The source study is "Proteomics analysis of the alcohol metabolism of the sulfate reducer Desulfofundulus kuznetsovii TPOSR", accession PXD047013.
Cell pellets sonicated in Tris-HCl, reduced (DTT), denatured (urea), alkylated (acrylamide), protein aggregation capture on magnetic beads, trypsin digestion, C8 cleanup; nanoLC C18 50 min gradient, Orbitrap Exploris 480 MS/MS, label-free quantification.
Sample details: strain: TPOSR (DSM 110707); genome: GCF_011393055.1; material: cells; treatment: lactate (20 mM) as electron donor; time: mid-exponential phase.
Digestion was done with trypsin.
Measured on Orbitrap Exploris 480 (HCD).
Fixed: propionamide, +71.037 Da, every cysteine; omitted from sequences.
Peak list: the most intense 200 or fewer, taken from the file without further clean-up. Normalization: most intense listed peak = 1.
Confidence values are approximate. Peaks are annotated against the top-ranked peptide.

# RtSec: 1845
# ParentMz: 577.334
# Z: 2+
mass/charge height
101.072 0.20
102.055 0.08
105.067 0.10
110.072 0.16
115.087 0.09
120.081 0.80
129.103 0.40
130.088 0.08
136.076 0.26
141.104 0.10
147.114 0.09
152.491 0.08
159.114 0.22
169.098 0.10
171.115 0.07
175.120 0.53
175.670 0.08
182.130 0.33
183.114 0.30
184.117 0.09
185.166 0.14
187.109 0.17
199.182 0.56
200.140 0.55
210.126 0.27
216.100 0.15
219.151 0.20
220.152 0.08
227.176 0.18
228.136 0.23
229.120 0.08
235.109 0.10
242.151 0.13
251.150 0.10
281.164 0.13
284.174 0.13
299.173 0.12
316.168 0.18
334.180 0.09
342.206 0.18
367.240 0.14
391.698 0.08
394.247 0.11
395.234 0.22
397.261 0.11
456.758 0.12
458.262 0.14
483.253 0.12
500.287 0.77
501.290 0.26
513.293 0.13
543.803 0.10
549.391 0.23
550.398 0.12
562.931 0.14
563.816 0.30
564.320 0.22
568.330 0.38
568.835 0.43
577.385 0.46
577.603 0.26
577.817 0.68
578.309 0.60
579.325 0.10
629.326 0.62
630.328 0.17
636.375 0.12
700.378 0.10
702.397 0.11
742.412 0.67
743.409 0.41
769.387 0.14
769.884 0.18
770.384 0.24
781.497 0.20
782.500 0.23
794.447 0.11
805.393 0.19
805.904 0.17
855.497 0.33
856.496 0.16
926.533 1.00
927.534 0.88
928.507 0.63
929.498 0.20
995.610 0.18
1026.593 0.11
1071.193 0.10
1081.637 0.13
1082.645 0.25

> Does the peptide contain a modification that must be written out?
No modification to report.

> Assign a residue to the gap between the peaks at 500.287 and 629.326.
Observed difference: 129.039. Matching residue: glutamate (E). Residue mass: 129.043.

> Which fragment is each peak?
175.120	y1
500.287	y4
629.326	y5
742.412	y6
855.497	y7
926.533	y8
228.136	b2
299.173	b3
483.253	y4-NH3
210.126	b2-H2O
281.164	b3-H2O
394.247	b4-H2O
395.234	b4-NH3
636.375	b6-H2O
101.072	a1
200.140	a2
568.330	parent-H2O++
102.055	immonium E
501.290	y4 13C
568.835	parent-H2O++ 13C
630.328	y5 13C
743.409	y6 13C
856.496	y7 13C
927.534	y8 13C

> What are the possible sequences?
QVALLEPLDR
Match confidence: confident

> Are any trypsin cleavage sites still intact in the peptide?
There are none.

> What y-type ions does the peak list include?
y1, y4, y5, y6, y7 and y8.